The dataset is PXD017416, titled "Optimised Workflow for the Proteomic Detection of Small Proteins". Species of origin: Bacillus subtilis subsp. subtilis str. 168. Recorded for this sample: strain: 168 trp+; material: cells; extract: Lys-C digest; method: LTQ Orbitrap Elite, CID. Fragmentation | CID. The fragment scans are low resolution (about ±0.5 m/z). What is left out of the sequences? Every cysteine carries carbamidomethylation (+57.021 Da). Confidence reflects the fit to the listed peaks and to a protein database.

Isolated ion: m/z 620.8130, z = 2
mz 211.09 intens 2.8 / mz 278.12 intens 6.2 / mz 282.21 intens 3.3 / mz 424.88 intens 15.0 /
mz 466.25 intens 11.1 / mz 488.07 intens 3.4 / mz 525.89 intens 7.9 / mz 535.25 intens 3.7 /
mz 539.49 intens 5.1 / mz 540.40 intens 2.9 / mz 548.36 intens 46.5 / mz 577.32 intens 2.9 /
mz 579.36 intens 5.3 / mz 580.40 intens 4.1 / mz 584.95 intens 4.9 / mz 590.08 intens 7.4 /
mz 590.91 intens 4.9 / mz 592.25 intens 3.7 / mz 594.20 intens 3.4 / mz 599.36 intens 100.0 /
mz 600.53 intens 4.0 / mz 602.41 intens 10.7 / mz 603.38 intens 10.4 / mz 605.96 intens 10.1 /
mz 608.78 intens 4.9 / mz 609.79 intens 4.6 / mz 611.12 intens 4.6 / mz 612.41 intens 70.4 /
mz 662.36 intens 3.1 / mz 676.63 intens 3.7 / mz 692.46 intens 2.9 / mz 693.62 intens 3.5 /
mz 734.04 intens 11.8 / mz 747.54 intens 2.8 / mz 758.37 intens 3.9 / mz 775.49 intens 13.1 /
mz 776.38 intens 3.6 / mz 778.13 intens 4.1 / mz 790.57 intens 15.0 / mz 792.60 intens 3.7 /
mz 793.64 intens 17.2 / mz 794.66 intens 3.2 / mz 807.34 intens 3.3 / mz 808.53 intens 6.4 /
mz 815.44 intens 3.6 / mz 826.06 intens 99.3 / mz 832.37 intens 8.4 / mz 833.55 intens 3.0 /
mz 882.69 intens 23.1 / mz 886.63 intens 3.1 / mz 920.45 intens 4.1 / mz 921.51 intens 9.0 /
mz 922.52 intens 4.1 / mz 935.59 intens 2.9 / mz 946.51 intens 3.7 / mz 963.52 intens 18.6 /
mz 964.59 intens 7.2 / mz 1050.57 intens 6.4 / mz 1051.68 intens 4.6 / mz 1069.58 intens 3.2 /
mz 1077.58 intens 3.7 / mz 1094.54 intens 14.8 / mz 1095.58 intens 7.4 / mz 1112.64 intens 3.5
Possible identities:
- [Carbamyl]-FSDRILGMMK (80%)
Observed mass: 1239.611 Da
Fragment matches: y8 or b8 963.52; y7^2 424.88; b9 1094.54; b6 775.49; y4 466.25; b7 832.37; y9^2 525.89; b9 isotope 1095.58; y9 1050.57; y5 579.36; y9 isotope 1051.68; b6-NH3 758.37; b9-NH3 1077.58; b7-NH3 815.44; b6 isotope 776.38; b5 662.36; b7 isotope 833.55; y6 692.46